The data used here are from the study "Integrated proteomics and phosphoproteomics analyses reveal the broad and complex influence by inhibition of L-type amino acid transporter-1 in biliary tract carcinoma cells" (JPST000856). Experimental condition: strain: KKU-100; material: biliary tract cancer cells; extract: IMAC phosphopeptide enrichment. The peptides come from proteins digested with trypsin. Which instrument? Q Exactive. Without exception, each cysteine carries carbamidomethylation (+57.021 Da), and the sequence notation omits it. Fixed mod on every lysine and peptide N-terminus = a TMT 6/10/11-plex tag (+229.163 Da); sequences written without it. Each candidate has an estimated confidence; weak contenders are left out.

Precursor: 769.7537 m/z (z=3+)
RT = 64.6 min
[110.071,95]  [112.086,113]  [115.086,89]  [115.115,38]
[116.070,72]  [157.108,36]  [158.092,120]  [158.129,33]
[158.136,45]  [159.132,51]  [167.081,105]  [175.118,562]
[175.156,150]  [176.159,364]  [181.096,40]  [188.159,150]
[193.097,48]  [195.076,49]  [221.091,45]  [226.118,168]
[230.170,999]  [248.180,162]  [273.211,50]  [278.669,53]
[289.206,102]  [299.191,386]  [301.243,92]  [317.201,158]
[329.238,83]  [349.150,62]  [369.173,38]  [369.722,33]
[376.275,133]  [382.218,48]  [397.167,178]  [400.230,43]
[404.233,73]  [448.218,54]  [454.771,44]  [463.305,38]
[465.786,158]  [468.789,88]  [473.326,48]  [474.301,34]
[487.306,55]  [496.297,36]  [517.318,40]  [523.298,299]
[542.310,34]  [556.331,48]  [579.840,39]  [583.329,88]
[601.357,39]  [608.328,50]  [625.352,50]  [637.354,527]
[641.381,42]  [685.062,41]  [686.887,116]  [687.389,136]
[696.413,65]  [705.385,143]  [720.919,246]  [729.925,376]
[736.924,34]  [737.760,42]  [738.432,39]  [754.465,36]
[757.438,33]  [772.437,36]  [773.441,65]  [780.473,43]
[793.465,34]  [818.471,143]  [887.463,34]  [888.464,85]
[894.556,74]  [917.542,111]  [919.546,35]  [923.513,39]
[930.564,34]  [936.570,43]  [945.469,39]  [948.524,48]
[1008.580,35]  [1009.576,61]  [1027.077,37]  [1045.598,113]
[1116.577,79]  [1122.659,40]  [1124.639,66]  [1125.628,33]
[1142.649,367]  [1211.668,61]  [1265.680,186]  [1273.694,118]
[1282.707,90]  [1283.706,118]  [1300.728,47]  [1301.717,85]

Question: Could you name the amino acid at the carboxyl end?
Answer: R, arginine.

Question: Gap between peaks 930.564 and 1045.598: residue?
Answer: It works out to 115.034, which fits aspartate (D) (residue mass 115.027).

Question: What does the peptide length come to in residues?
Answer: Residue count: 15.

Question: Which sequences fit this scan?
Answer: VKEDDLDVVLS(+79.97)PQRR (prob. 99%)

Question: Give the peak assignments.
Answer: 112.086 [immonium R-NH3], 157.108 [y1-H2O], 158.092 [y1-NH3], 175.118 [y1], 230.170 [intact tag], 278.669 [y4++], 301.243 [a1], 329.238 [b1], 369.722 [y6-H3PO4++], 382.218 [PQR internal], 465.786 [b4++], 468.789 [y8-H3PO4++], 523.298 [b5++], 556.331 [y4], 579.840 [b6++], 625.352 [y5-H3PO4], 637.354 [b7++], 686.887 [b8++], 687.389 [b8++ 13C], 738.432 [y6-H3PO4], 930.564 [b4], 936.570 [y8-H3PO4], 1045.598 [b5], 1273.694 [b7]

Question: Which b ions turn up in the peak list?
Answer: b1, b4, b5, b6, b7 and b8.

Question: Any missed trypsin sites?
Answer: Yes: after K2 and R14 (2 in all).

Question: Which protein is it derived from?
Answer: Eukaryotic translation initiation factor 4E transporter (EIF4ENIF1, Q9NRA8), residues 105 to 119.

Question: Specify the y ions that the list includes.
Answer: y1 and y4.